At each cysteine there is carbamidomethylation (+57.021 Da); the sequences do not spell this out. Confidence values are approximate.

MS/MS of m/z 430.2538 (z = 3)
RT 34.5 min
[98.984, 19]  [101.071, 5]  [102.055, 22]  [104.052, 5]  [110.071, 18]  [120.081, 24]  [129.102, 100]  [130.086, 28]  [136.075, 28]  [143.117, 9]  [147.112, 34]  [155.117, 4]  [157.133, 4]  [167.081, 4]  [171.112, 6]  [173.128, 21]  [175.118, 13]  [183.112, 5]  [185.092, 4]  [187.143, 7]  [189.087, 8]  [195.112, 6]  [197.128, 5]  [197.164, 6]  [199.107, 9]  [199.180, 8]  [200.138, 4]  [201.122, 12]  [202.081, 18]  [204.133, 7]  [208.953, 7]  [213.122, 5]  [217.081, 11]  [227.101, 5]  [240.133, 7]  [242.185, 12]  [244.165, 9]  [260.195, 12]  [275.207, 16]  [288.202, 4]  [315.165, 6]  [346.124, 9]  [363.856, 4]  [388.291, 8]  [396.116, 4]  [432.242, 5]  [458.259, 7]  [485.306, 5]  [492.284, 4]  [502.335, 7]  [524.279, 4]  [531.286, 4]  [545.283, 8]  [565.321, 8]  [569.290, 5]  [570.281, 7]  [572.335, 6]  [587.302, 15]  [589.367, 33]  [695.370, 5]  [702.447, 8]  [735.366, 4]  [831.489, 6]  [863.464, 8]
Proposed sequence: KLSEEISNLKK, firm
Modifications: none | Molecular formula: C56H101N15O19 | Monoisotopic mass: 1287.7398 Da | Backbone bonds with an ion: 8 of 10 | From protein: Leucine-rich repeat flightless-interacting protein 2 (MEDL_53540, A0A8S3U5X9) | Protein positions: 248-258 | Organism: Mytilus edulis | Measured neutral mass: 1287.740 Da | Residues whose order the peaks leave open: K1-L2, S3-E4
Ion assignments: 102.055 is immonium E | 129.102 is y1-18 | 130.086 is y1-17 | 147.112 is y1 | 242.185 is b2 | 275.207 is y2 | 315.165 is int(ISN) | 346.124 is int(SEE) | 388.291 is y3 | 458.259 is b4 | 485.306 is y4-17 | 502.335 is y4 | 569.290 is b5-18 | 570.281 is b5-17 | 572.335 is y5-17 | 587.302 is b5 | 589.367 is y5 | 702.447 is y6 | 831.489 is y7

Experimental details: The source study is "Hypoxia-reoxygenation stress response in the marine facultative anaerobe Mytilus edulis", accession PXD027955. Organism(s): Mytilus edulis. Sample conditions: material: digestive gland mitochondria; extract: phosphoprotein enrichment; treatment: normoxic control. enzyme=trypsin. Mass spectrometer used: Q Exactive.